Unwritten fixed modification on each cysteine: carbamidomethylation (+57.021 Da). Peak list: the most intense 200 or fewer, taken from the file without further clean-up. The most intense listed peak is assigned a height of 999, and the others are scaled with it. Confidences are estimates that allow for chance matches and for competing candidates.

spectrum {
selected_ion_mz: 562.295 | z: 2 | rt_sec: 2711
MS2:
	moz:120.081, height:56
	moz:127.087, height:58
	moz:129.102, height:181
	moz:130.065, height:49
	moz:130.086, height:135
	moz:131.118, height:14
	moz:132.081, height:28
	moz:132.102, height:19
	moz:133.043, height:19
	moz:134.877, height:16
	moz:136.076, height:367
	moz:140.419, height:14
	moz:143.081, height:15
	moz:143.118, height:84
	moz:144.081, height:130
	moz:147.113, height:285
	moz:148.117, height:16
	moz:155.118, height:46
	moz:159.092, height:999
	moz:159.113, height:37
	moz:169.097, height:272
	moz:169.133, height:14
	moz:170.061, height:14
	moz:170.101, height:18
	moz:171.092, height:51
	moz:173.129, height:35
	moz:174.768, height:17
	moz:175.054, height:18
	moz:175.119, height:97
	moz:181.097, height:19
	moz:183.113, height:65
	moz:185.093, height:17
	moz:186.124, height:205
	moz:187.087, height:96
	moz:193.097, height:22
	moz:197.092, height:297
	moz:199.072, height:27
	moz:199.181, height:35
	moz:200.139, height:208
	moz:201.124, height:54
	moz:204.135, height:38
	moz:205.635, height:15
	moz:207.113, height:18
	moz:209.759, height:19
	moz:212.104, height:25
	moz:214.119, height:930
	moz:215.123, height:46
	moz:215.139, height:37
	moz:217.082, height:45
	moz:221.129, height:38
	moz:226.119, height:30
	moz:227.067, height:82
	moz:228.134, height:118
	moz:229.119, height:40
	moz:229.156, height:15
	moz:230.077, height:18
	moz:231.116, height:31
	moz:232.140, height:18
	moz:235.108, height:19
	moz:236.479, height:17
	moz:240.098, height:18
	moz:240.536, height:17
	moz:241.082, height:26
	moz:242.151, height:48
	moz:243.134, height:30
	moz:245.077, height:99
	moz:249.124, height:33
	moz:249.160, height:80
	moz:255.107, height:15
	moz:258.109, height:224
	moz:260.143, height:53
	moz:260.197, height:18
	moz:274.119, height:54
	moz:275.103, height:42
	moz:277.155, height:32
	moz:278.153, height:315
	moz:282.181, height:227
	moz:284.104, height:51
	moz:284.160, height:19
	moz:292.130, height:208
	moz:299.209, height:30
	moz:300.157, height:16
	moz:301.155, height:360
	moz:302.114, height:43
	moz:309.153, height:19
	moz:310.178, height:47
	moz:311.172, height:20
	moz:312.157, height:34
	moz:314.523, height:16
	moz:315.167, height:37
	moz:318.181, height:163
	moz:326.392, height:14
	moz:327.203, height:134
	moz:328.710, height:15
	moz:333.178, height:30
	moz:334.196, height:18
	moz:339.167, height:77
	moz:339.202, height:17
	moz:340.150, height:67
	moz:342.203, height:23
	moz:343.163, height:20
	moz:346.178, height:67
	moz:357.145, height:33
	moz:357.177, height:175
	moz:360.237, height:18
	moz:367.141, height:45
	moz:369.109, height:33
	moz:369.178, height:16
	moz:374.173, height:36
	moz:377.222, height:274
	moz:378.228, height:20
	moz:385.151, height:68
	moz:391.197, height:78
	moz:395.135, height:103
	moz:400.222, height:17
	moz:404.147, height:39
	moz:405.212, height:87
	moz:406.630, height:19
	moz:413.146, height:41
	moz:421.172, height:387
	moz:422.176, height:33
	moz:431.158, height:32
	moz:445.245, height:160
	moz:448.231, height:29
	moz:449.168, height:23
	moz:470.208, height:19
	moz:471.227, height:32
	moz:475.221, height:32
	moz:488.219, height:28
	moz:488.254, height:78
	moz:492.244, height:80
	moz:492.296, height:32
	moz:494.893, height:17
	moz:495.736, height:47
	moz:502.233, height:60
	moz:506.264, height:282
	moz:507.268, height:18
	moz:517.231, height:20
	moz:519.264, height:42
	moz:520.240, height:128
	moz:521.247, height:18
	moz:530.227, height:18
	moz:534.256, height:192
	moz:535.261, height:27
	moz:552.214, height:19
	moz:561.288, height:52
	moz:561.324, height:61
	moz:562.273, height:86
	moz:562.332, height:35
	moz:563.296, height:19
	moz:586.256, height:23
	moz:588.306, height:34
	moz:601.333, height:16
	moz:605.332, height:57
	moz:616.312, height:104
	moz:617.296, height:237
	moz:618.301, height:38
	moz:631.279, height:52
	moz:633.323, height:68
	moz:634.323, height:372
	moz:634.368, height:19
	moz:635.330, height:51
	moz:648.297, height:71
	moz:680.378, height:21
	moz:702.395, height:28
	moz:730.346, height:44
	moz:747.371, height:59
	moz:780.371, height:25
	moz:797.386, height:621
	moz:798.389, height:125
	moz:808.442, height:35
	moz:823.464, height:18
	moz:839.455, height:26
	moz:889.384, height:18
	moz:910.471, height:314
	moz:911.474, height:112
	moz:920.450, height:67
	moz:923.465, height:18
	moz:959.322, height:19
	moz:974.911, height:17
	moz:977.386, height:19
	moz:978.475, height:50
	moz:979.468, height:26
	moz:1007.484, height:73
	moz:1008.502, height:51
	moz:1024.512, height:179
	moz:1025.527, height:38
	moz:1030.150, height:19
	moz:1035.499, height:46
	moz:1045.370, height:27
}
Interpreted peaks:
- 214.119: b2
- 797.386: y6
- 421.172: internal YQE
- 634.323: y5
- 136.076: immonium Y
- 278.153: y2
- 910.471: y7
- 197.092: b2-NH3
- 147.113: y1
- 506.264: y4
- 377.222: y3
- 617.296: y5-NH3
- 258.109: internal QE
- 200.139: internal NL-CO
- 292.130: internal YQ
- 186.124: a2
- 534.256: internal LYQE
- 129.102: y1-H2O
- 1024.512: y8
- 357.177: internal QEV
- 130.086: y1-NH3
- 327.203: b3
- 520.240: internal YQEV
- 798.389: y6 13C
- 228.134: internal NL
- 911.474: y7 13C
- 616.312: y5-H2O
- 405.212: internal LYQ
- 249.160: internal LY-CO
- 391.197: internal NLY
- 488.254: y4-H2O
- 339.167: internal QEV-H2O
- 1007.484: y8-NH3
- 747.371: b6
- 201.124: internal EV-CO
- 260.143: y2-H2O
- 635.330: y5 13C
- 310.178: b3-NH3
- 215.123: b2 13C
- 730.346: b6-NH3
- 229.119: internal EV
- 618.301: y5-NH3 13C
- 422.176: internal YQE 13C
- 277.155: internal LY
- 231.116: internal VM
- 299.209: a3
- 488.219: internal QEVM
- 535.261: internal LYQE 13C
- 378.228: y3 13C
- 309.153: y5-NH3²⁺
- 507.268: y4 13C
- 240.098: internal QE-H2O
- 521.247: internal YQEV 13C
- 148.117: y1 13C
Leading candidate: VNLYQEVMK
Assignment confidence: 99%
Modified residues: none
Molecular formula: C50H82N12O15S
Calculated monoisotopic mass: 1122.5743 Da
Matched intensity: 55%
Protein match: Very long chain fatty acid elongase 1 (ELOVL1, Q9BW60)
Location: 5-13
Protein's organism: Homo sapiens
Neutral mass: 1122.575 Da
Order taken from the database: none

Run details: The origin of the sample is Homo sapiens. Recorded for this sample: clinical group: histologically normal; time: adult; material: monocytes; extract: basic reversed-phase peptide fractionation; method: basic reversed-phase fractionation, LTQ Orbitrap Elite; fraction: 12. Spectra were acquired by HCD fragmentation.